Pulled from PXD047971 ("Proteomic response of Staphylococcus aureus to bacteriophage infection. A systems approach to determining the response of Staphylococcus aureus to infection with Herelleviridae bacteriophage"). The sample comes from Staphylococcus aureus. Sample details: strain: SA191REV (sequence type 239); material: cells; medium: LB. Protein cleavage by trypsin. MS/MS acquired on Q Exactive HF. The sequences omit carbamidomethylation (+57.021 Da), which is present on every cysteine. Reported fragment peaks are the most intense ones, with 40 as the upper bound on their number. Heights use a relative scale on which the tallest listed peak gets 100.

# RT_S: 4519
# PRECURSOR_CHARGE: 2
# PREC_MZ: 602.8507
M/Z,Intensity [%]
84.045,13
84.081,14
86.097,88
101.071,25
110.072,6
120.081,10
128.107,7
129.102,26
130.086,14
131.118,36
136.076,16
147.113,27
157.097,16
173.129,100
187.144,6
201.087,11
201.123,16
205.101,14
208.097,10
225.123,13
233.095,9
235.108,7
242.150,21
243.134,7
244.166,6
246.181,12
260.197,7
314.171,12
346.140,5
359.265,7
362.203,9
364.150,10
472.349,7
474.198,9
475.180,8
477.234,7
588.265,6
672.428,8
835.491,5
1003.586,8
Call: LQQYAELLVK
Estimated probability: 0.99
Lower-ranked matches: nothing close
PTMs: none
Calculated mass: 1203.6863 Da
Matched intensity: 52%
Backbone bonds with an ion: 7 of 9
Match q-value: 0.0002
Measured neutral mass: 1203.687 Da
Residues whose order the peaks leave open: L1-Q2, A5-E6
Fragment ions: y(1) 147.113; y(2) 246.181; y(3) 359.265; y(4) 472.349; y(6) 672.428; y(7) 835.491; b(2) 242.150; y(1)-H2O 129.102; y(1)-NH3 130.086; b(2)-NH3 225.123; AEL internal 314.171; YAE-H2O internal 346.140; YAE internal 364.150; YAEL internal 477.234; Imm-E-H2O 84.045; Imm-K-NH3 84.081; Imm-L/I 86.097; Imm-Q 101.071; Imm-Y 136.076